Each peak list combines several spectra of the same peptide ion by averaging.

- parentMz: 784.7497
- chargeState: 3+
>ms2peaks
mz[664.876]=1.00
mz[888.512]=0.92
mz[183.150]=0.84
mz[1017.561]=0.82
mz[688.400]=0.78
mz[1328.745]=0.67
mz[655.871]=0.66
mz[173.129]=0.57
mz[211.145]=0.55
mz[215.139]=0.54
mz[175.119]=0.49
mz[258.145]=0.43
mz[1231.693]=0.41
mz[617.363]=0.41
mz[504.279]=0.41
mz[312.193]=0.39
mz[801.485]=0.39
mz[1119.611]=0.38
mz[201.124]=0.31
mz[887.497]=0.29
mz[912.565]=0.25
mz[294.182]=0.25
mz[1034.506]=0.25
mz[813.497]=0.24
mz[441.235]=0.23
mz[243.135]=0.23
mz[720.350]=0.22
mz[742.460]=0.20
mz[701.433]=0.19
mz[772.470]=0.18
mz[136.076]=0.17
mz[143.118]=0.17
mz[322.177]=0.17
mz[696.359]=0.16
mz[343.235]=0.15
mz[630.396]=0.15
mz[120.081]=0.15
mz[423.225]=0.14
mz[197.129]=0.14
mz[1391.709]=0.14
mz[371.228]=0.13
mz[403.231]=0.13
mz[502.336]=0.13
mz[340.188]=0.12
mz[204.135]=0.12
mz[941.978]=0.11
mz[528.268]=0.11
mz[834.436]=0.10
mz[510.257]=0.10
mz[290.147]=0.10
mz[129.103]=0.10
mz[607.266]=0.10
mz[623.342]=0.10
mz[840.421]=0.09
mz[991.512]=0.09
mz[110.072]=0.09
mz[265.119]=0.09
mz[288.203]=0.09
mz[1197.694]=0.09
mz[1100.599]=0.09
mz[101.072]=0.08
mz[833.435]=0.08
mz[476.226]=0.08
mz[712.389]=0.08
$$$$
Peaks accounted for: {"H immonium": 110.072, "F immonium": 120.081, "y1-H2O": 129.103, "Y immonium": 136.076, "a2": 173.129, "b2": 201.124, "y2": 204.135, "b3": 258.145, "a4": 343.235, "b4": 371.228, "y13++": 696.359, "y8": 840.421, "y17++": 941.978, "y18++": 991.512, "y10": 1034.506, "y13": 1391.709}
Proposed sequence: SIGIVTYLNPFIGHHN[Deamidated]GDIVGK (very likely, 90%)
PTMs: deamidation on N16 | Molecular formula: C108H166N28O31 | Calculated mass: 2351.2274 Da | Explained intensity: 18% | Bond coverage: 8 of 21 | Species: Escherichia coli | Residues the ladder does not order: S1-I2, T6-N9, P10-I12, G13-H14, H15-V20, G21-K22

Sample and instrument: Sample origin: Escherichia coli. Fragmentation technique: HCD.